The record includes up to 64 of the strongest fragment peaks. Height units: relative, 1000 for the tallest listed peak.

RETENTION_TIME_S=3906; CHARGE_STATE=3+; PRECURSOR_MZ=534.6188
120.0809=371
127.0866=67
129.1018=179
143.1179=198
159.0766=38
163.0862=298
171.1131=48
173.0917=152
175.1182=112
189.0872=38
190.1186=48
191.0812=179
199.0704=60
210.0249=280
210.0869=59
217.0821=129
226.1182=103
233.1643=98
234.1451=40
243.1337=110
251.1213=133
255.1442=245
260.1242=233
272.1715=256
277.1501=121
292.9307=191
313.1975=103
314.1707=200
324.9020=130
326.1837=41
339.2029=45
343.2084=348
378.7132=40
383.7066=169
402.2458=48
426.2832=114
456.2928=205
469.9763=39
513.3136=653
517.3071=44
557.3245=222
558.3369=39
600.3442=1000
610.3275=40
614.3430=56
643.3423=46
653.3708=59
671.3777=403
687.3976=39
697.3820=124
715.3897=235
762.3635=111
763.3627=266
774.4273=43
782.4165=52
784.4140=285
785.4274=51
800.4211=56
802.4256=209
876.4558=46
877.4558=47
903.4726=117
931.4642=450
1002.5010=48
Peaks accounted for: 175.1182 y1 | 272.1715 y2 | 343.2084 y3 | 456.2928 y4 | 513.3136 y5 | 600.3442 y6 | 671.3777 y7 | 800.4211 y8 | 313.1975 b2 | 426.2832 b3 | 557.3245 b4 | 614.3430 b5 | 715.3897 b6 | 802.4256 b7 | 931.4642 b8 | 1002.5010 b9 | 255.1442 y2-NH3 | 326.1837 y3-NH3 | 653.3708 y7-H2O | 782.4165 y8-H2O | 697.3820 b6-H2O | 784.4140 b7-H2O | 129.1018 a1 | 687.3976 a6 | 774.4273 a7 | 903.4726 a8 | 143.1179 int GL-CO | 159.0766 int GT | 171.1131 int GL | 189.0872 int TS | 199.0704 int SE-H2O | 217.0821 int SE | 339.2029 int GLAP
Possible sequences: {"[Carbamyl]-LRIMGTSEASGLAPR": "85%"}
Mods: carbamylation on the N-terminus
Chemical formula: C66H116N22O22S
Share of listed intensity explained: 62%
Residues whose order the peaks leave open: L1-R2

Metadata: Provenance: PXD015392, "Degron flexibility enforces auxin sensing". The sample comes from Arabidopsis thaliana. Enzymatic digestion was performed using trypsin. Data acquired on Q Exactive Plus.